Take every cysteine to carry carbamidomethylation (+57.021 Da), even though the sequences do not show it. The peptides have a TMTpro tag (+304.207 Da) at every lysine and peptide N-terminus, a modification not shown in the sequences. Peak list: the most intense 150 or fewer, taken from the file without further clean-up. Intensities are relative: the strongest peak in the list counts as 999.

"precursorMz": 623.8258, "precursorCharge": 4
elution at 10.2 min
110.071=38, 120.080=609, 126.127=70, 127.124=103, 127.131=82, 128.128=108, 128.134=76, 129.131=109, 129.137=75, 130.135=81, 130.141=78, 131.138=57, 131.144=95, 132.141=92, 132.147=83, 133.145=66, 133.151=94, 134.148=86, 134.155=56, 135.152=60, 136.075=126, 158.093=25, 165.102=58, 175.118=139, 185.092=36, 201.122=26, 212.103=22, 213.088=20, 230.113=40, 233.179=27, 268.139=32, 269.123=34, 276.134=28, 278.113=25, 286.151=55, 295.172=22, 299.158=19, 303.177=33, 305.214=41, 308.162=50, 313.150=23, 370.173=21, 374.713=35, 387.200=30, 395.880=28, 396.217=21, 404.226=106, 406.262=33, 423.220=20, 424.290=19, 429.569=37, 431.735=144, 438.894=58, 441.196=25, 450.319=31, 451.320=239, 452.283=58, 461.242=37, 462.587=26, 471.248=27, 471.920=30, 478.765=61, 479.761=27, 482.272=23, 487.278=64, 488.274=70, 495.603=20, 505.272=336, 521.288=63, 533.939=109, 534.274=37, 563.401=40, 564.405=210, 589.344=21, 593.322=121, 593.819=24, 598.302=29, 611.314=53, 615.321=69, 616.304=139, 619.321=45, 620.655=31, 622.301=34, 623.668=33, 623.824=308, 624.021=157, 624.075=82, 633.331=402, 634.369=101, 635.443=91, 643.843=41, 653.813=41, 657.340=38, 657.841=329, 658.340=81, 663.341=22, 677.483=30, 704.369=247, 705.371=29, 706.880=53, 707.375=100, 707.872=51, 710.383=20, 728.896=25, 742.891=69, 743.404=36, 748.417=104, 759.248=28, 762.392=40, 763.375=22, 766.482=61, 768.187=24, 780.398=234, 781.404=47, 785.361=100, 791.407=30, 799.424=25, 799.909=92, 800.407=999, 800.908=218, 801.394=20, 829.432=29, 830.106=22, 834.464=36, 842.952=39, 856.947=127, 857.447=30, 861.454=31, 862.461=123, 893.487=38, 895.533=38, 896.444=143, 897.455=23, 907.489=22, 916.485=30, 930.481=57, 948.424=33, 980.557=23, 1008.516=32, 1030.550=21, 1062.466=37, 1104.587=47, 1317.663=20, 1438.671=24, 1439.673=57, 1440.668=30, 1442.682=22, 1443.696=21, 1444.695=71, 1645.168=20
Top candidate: FHDLRPDEVADLFQTTQR
Conf.: near certain
Modifications: only the fixed ones; Molecular formula: C104[13C]7H171N29[15N]2O34; Error: -1.6 ppm; Backbone bonds with an ion: 15 of 17; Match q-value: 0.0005; Protein: Bis(5'-adenosyl)-triphosphatase (FHIT, P49789); Species: Homo sapiens; Order not fixed by the main ion series: L4-R5, P6-D7
Ions assigned:
b11²⁺	800.407
imm F	120.080
y5	633.331
y4	505.272
b8²⁺	657.841
parent⁴⁺	623.824
b3	704.369
y6	780.398
b11²⁺ 13C	800.908
y1	175.118
y5-NH3	616.304
b12²⁺	856.947
b7²⁺	593.322
tag reporter	129.131
b11³⁺	533.939
tag reporter	128.128
y3	404.226
tag reporter	127.124
b9²⁺	707.375
tag reporter	131.144
tag reporter	133.151
tag reporter	132.141
tag reporter	134.148
tag reporter	132.147
parent⁴⁺ 13C	624.075
tag reporter	127.131
tag reporter	130.135
b8²⁺ 13C	658.340
tag reporter	130.141
tag reporter	128.134
tag reporter	129.137
tag reporter	126.127
b10²⁺	742.891
y5-H2O	615.321
tag reporter	133.145
b5²⁺	487.278
b5-NH3²⁺	478.765
tag reporter	135.152
b1	452.283
b8³⁺	438.894
tag reporter	131.138
b13²⁺	930.481
tag reporter	134.155
y2-NH3	286.151
b9²⁺ 13C	707.872
y5-H2O²⁺	308.162
y6 13C	781.404
parent-H2O⁴⁺	619.321
intact tag	305.214
y6-H2O	762.392
internal-QT	230.113
y7	893.487
imm H	110.071
b11³⁺ 13C	534.274
internal-PD-CO	185.092
y2	303.177
y8	1008.516
b13³⁺	620.655
y3-NH3	387.200
b11-H2O²⁺	791.407
b9³⁺	471.920
b12²⁺ 13C	857.447
b3 13C	705.371
internal-FQ	276.134
b7³⁺	395.880
y1-NH3	158.093
internal-PDEV	441.196
b7²⁺ 13C	593.819
internal-DLRP	482.272
internal-QT-H2O	212.103
y6-NH3	763.375
b14³⁺	663.341
b2²⁺	295.172
b7³⁺ 13C	396.217
b2	589.344
b10³⁺	495.603
internal-PD	213.088
a1	424.290

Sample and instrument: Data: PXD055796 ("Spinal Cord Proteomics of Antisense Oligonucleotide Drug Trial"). The sample was prepared from Homo sapiens. Recorded for this sample: run type: fraction series; material: spinal cord tissue; extract: high-pH reversed-phase peptide fraction; fraction: 86. The sample was digested using trypsin. Data were collected with HCD fragmentation on Orbitrap Astral.